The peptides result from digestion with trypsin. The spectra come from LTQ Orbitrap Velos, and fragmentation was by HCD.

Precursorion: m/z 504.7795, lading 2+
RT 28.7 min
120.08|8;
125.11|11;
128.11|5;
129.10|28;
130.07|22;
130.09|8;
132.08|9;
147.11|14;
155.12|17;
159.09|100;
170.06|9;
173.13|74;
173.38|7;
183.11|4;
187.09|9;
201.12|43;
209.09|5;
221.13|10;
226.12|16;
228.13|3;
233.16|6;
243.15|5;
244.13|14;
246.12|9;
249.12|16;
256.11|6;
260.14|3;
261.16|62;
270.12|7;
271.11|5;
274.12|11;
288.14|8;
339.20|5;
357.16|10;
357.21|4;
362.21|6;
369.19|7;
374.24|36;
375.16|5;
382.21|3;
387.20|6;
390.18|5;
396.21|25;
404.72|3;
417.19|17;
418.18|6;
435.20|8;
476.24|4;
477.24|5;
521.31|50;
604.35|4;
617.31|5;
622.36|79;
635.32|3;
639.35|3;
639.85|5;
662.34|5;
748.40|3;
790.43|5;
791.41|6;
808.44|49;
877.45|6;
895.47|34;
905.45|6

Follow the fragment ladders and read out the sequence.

In neutral form, the 2+ precursor at m/z 504.7795 has a mass of 1007.544 Da.

With water plus a proton (19.018) as the starting point, the y ladder from the C-terminus reads:
y1 147.11: +128.09 = K
y2 261.16: +114.05 = N
y3 374.24: +113.08 = L/I
y4 521.31: +147.07 = F
y5 622.36: +101.05 = T
y6 808.44: +186.08 = W
y7 895.47: +87.03 = S
Delta (MH+ - last y): 113.08 = L/I

b series, read from the N-terminus, starting from a proton (1.007):
b2 201.12: +200.11 = a gap that fits L/I + S, or T + V (order open)
b3 387.20: +186.08 = W
b5 635.32: +248.12 = a gap that fits F + T (order open)
b6 748.40: +113.08 = L/I
Final b -> MH+ less water: 242.14 = a gap that fits E + L/I, or K + N (order open)

So the match is LSWTFLNK, and its mass works out to 1007.544 Da. These steps cannot tell L from I.

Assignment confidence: very high, 99%
Annotated peaks: y(1) at 147.11, y(2) at 261.16, y(3) at 374.24, y(4) at 521.31, y(5) at 622.36, y(6) at 808.44, y(6)^2 at 404.72, y(7) at 895.47, b(2) at 201.12, b(3) at 387.20, b(5) at 635.32, b(6) at 748.40, y(1)-H2O at 129.10, y(1)-NH3 at 130.09, y(2)-H2O at 243.15, y(2)-NH3 at 244.13, y(3)-NH3 at 357.21, y(5)-H2O at 604.35, y(6)-H2O at 790.43, y(6)-NH3 at 791.41, y(6)-NH3^2 at 396.21, y(7)-H2O at 877.45, b(2)-H2O at 183.11, b(3)-H2O at 369.19, b(5)-H2O at 617.31, a(2) at 173.13, internal TF-CO at 221.13, internal LN at 228.13, internal SW-CO at 246.12, internal TF at 249.12, internal SW-H2O at 256.11, internal WT-CO at 260.14, internal WT-H2O at 270.12, internal SW at 274.12, internal WT at 288.14, internal SWT-H2O at 357.16, internal TFL at 362.21, internal SWT at 375.16, internal WTF-H2O at 417.19, internal WTF at 435.20, Imm-F at 120.08, Imm-W at 159.09